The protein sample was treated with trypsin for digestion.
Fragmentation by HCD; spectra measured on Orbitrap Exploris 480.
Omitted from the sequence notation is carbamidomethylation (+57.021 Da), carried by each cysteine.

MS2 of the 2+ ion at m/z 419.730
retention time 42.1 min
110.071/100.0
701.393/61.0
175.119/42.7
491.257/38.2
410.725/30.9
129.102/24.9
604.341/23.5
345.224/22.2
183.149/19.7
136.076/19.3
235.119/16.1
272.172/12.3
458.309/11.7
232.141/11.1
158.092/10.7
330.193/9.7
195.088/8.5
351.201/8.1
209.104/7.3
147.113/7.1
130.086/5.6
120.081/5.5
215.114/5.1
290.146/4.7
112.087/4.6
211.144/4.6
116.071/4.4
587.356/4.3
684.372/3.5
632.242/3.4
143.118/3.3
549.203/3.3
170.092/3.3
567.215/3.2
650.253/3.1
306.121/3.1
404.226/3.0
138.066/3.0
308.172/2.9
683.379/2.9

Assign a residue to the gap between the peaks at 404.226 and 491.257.
The residue mass of serine (S) is 87.032, which matches the gap of 87.031.

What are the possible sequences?
HPISSAAR
Reliability: 99%

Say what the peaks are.
m/z 110.071: immonium H
m/z 112.087: immonium R-NH3
m/z 158.092: y1-NH3
m/z 175.119: y1
m/z 183.149: int. PI-CO
m/z 211.144: int. PI
m/z 235.119: b2
m/z 330.193: b3-H2O
m/z 351.201: y7(2+)
m/z 404.226: y4
m/z 410.725: precursor-H2O(2+)
m/z 491.257: y5
m/z 604.341: y6
m/z 683.379: y7-H2O
m/z 684.372: y7-NH3
m/z 701.393: y7

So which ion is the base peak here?
Peak m/z 110.071 -> immonium H: the immonium ion of histidine.

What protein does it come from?
Putative septation protein SpoVG (spoVG, A0A857DDQ2), residues 62 to 69.

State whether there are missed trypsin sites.
Zero.